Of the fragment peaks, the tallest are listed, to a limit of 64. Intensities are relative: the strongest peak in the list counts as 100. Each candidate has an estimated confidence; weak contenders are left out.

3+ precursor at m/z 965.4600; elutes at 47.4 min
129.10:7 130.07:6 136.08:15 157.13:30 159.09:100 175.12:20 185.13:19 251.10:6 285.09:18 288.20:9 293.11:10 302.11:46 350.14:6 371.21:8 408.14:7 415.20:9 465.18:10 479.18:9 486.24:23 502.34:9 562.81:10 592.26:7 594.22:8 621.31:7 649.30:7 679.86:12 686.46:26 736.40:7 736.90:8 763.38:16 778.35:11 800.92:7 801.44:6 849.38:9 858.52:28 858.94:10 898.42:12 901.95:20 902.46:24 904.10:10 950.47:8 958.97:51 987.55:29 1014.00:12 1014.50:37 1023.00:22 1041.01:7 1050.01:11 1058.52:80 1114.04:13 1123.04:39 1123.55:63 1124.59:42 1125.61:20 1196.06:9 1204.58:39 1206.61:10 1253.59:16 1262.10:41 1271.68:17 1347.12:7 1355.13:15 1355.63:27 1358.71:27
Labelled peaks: 175.12 -> y1 +R, 288.20 -> y2 +L, 502.34 -> y4 +TI, 686.46 -> y6 +AL, 987.55 -> y9 +EGD, 562.81 -> y10^2 +H, 1271.68 -> y11 +F, 1358.71 -> y12 +S, 679.86 -> y12^2, 736.40 -> y13^2 +L, 800.92 -> y14^2 +E, 901.95 -> y16^2 +SD, 958.97 -> y17^2 +N, 1023.00 -> y18^2 +Q, 1058.52 -> y19^2 +A, 1123.04 -> y20^2 +E, 1204.58 -> y21^2 +Y, 1262.10 -> y22^2 +D, 1355.13 -> y23^2 +W, 185.13 -> b2 +AL, 371.21 -> b3 +W, 486.24 -> b4 +D, 649.30 -> b5 +Y, 778.35 -> b6 +E, 849.38 -> b7 +A, 950.47 -> y17-NH3^2, 1014.00 -> y18-H2O^2, 1014.50 -> y18-NH3^2, 1050.01 -> y19-NH3^2, 1114.04 -> y20-H2O^2, 1196.06 -> y21-NH3^2, 1253.59 -> y22-NH3^2, 157.13 -> a2, 621.31 -> a5, 293.11 -> internal YE, 302.11 -> internal WD, 408.14 -> internal DYE, 415.20 -> internal LWD, 465.18 -> internal WDY, 479.18 -> internal DYEA, 594.22 -> internal WDYE, 136.08 -> immonium Y, 159.09 -> immonium W, 736.90 -> y13^2 iso1, 902.46 -> y16^2 iso1, 1123.55 -> y20^2 iso1, 1355.63 -> y23^2 iso1
Possible identities:
* ALWDYEAQNSDELSFHEGDALTILR isolated at M+1: fairly high
Cleavages seen: 18 of 24
From protein: Apoptosis-stimulating of p53 protein 1 (PPP1R13B, Q96KQ4)
Taxon: Homo sapiens
Order taken from the database: A1-L2, S10-D11, E17-D19, A20-L21, T22-I23

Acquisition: Taxon: Homo sapiens. Acquired with HCD fragmentation.